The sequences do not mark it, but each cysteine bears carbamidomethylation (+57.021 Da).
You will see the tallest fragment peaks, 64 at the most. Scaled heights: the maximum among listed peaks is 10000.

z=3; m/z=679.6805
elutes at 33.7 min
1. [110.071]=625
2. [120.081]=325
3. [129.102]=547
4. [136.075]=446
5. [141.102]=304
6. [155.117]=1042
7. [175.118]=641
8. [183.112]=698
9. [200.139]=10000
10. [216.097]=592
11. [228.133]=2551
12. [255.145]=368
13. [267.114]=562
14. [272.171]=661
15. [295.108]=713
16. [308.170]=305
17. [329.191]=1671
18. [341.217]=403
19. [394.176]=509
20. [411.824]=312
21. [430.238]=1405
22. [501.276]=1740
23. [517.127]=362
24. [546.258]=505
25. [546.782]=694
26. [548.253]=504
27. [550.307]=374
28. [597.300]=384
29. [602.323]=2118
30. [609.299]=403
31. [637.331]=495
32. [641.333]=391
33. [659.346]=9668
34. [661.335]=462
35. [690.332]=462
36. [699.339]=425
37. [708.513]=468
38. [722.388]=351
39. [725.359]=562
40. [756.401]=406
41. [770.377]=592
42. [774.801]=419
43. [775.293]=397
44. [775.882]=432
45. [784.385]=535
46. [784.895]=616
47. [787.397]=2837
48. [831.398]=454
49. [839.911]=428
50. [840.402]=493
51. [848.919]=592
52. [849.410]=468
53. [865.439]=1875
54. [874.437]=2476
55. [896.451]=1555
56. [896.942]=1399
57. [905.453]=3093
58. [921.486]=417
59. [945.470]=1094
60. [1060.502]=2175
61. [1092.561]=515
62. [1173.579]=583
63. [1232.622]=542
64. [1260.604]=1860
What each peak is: 110.071: H immonium, 175.118: y1, 200.139: a2, 216.097: int. SQ, 228.133: b2, 255.145: y2-NH3, 272.171: y2, 308.170: int. K[Acetyl]H, 329.191: y3, 341.217: b3, 430.238: y4, 501.276: y5, 546.782: b9 2+, 602.323: y6, 641.333: y7-H2O, 659.346: y7, 690.332: y14-H2O 2+, 699.339: y14 2+, 770.377: y8-NH3, 775.882: y15-NH3 2+, 784.385: y15 2+, 787.397: y8, 839.911: y16-H2O 2+, 840.402: y16-NH3 2+, 848.919: y16 2+, 874.437: y9, 896.451: y17-H2O 2+, 896.942: y17-NH3 2+, 905.453: y17 2+, 945.470: y10, 1060.502: y11, 1092.561: b9, 1173.579: y12, 1232.622: b11-H2O, 1260.604: y13
Candidates, best first:
1) NILEK[Acetyl]HSLDASQGTATGPR, probability 99%
PTMs: acetylation on K5 | Formula: C85H141N27O31 | Precursor mass error: -4.4 ppm | Protein match: Pyruvate dehydrogenase protein X component, mitochondrial (PDHX, O00330) | Taxon: Homo sapiens | Precursor neutral mass: 2036.020 Da

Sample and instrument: Taxon: Homo sapiens. The protease here was trypsin. Method used for fragmentation: HCD.